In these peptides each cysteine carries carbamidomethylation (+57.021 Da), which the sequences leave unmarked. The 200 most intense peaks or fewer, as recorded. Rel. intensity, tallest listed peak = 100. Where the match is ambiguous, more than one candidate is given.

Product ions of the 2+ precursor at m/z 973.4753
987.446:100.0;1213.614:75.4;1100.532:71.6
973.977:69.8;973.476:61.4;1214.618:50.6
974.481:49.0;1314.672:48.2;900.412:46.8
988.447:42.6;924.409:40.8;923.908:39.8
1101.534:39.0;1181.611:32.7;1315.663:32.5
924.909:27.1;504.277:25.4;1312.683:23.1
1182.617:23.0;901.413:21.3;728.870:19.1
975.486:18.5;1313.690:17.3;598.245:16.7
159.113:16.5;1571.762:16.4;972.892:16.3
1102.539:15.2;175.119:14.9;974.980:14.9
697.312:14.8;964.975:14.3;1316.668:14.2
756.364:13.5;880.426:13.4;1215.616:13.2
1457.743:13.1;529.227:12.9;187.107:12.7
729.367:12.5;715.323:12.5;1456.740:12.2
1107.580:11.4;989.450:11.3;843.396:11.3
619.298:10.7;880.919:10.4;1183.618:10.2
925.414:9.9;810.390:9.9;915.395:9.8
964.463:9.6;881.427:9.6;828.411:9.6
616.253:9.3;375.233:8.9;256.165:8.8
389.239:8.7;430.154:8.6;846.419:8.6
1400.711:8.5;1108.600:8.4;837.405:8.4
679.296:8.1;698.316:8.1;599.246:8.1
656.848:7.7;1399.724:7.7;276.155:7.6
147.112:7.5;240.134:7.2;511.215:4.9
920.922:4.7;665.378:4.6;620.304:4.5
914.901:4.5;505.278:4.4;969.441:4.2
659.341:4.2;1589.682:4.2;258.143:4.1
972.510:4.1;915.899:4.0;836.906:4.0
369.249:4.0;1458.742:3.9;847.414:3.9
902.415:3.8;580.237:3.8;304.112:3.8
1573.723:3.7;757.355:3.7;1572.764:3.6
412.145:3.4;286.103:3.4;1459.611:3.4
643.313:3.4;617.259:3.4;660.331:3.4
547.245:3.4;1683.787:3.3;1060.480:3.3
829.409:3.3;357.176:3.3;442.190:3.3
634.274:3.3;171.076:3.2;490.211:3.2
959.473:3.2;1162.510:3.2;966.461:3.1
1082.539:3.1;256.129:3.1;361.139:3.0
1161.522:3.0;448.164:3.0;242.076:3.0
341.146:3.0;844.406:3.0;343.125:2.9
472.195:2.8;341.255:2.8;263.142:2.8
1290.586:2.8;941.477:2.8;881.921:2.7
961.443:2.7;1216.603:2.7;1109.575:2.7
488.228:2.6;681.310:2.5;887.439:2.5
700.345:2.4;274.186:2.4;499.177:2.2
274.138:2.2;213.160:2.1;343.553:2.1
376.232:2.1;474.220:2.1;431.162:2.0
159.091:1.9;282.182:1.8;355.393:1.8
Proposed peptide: SVSTDGSVLLSGSHDETVR
ID confidence: confident
Cleavages seen: 17 of 18
Protein match: WD repeat-containing protein 18 (WDR18, Q9BV38)
Protein positions: 276-294
Protein's organism: Homo sapiens
Neutral mass: 1944.936 Da
Stretches of unproven order: S1-V2
Peak labels:
159.113	a2
175.119	y1
187.107	b2
213.160	internal-VL
240.134	internal-LSG-H2O
256.129	b3-H2O
258.143	internal-LSG
274.138	b3
274.186	y2
286.103	internal-STD-H2O
304.112	internal-STD
357.176	b4-H2O
375.233	y3
472.195	b5-H2O
490.211	b5
504.277	y4
505.278	y4 isotope
529.227	b6-H2O
616.253	b7-H2O
617.259	b7-H2O isotope
619.298	y5
620.304	y5 isotope
634.274	b7
656.848	y12^2+
715.323	b8-H2O
728.870	y14^2+
729.367	y14^2+ isotope
756.364	y6
828.411	b9-H2O
829.409	b9-H2O isotope
836.906	y16^2+
843.396	y7
844.406	y7 isotope
846.419	b9
880.426	y17^2+
900.412	y8
901.413	y8 isotope
902.415	y8 2nd isotope
964.463	parent-H2O^2+
964.975	parent-NH3^2+
969.441	y9-H2O
973.476	parent^2+
973.977	parent^2+ isotope
974.481	parent^2+ 2nd isotope
974.980	parent^2+ 3rd isotope
987.446	y9
988.447	y9 isotope
989.450	y9 2nd isotope
1100.532	y10
1101.534	y10 isotope
1102.539	y10 2nd isotope
1213.614	y11
1214.618	y11 isotope
1215.616	y11 2nd isotope
1312.683	y12
1313.690	y12 isotope
1399.724	y13
1456.740	y14
1457.743	y14 isotope
1458.742	y14 2nd isotope
1571.762	y15
1572.764	y15 isotope

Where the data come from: Sampled organism(s): Homo sapiens. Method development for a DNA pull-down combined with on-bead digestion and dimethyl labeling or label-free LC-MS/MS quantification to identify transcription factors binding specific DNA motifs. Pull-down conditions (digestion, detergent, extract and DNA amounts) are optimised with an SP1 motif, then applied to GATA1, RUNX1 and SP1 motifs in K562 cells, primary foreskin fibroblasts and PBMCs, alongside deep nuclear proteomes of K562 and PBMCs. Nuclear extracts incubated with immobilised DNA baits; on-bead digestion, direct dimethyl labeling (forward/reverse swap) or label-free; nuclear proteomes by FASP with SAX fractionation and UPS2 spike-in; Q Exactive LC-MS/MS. Experimental condition: strain: K562; treatment: none (nuclear proteome); extract: nuclear extract, FASP digest; method: label-free, UPS2 spike-in. Fragmentation = HCD.